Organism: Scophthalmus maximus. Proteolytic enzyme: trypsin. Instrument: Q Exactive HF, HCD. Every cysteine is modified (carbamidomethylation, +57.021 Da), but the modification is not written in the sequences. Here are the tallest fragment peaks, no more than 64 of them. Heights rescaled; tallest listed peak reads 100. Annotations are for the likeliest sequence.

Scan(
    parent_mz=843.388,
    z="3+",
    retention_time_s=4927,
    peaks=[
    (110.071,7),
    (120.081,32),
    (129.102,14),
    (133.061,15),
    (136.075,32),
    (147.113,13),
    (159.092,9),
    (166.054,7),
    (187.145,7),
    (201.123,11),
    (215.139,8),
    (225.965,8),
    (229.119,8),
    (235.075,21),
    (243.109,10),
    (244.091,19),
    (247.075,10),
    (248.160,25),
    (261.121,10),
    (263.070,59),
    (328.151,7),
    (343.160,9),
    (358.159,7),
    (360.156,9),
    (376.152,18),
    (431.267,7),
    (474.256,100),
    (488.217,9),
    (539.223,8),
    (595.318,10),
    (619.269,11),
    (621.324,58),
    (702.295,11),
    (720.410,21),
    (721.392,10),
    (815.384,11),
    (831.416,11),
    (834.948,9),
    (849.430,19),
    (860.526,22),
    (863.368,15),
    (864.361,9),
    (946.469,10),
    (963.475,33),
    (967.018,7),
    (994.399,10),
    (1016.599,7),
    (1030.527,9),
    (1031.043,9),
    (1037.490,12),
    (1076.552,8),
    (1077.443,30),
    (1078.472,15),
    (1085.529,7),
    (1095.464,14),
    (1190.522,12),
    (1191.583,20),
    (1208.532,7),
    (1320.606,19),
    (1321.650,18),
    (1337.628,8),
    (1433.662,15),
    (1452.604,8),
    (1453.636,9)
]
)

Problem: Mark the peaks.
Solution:
ion	m/z
imm F	120.081
y1-H2O	129.102
y1	147.113
internal-TI-CO	187.145
internal-TI	215.139
y4-NH3++	229.119
a2	235.075
internal-DQ	244.091
y2	248.160
b2	263.070
internal-PET	328.151
internal-DLN	343.160
internal-IED	358.159
internal-PFD	360.156
b3	376.152
y4	474.256
internal-PFDQ	488.217
y5	621.324
y7-H2O	831.416
y7	849.430
b7	863.368
y8	963.475
b8	994.399
y9	1076.552
b9-H2O	1077.443
b9	1095.464
b10-H2O	1190.522
y10	1191.583
b10	1208.532
b12	1452.604

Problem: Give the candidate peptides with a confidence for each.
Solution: N(deam)M(ox)IPFDQMTIEDLNEVFPETK [0.98]

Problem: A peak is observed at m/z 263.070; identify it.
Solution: That peak, m/z 263.070, is b2: the first 2 residues (NM), charge 1+.

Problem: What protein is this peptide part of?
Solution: lysophospholipase (F2P81_010505, A0A6A4T323), residues 124 to 144 (shared; other genes: 2).

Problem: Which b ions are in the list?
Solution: b2, b3, b7, b8, b9, b10 and b12.

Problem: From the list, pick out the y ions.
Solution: y1, y2, y4, y5, y7, y8, y9 and y10.